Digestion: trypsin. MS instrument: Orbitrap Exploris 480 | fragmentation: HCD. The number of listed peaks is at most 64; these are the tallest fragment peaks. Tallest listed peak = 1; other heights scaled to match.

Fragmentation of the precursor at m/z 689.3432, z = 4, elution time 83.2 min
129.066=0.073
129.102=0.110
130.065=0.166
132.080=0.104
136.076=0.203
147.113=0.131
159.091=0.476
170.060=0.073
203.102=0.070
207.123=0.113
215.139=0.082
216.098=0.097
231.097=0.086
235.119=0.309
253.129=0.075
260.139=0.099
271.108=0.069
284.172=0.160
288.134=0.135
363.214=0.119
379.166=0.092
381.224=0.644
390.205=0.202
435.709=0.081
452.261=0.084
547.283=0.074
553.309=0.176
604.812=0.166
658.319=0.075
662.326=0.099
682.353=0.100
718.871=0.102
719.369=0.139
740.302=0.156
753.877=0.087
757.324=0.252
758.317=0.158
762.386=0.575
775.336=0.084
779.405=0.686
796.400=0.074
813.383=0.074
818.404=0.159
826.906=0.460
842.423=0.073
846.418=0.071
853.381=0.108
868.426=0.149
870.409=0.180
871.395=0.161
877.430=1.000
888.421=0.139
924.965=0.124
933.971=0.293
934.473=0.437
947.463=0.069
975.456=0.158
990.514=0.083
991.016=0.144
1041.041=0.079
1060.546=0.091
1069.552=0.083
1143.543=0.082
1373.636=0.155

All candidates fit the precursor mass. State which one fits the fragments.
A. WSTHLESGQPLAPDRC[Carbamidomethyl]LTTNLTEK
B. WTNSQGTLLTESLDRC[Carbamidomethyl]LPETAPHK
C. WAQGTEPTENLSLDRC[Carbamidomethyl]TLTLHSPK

Option B.

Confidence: 99%
Fragment annotation: {"877.430": "y15^2", "779.405": "y7", "381.224": "y3", "762.386": "y13^2", "159.091": "imm W", "826.906": "y14^2", "934.473": "y16^2 isotope", "235.119": "internal PH", "933.971": "y16^2", "757.324": "b7-H2O", "390.205": "y7^2", "870.409": "b8-H2O", "553.309": "y5", "604.812": "y10^2", "871.395": "b8-NH3", "284.172": "y2", "758.317": "b7-NH3", "868.426": "y15-H2O^2", "991.016": "y17^2 isotope", "719.369": "y12^2 isotope", "888.421": "b8", "288.134": "b2", "147.113": "y1", "924.965": "y16-H2O^2", "363.214": "y3-H2O", "207.123": "internal PH-CO", "129.102": "y1-H2O", "718.871": "y12^2", "682.353": "y6", "260.139": "a2", "662.326": "y11^2", "216.098": "internal TN", "1060.546": "y19-H2O^2", "753.877": "y13-NH3^2", "231.097": "internal TE", "452.261": "y4", "775.336": "b7", "1069.552": "y19^2", "990.514": "y17^2", "1143.543": "b20-NH3^2", "215.139": "internal TL", "1041.041": "y18^2", "203.102": "internal TE-CO"}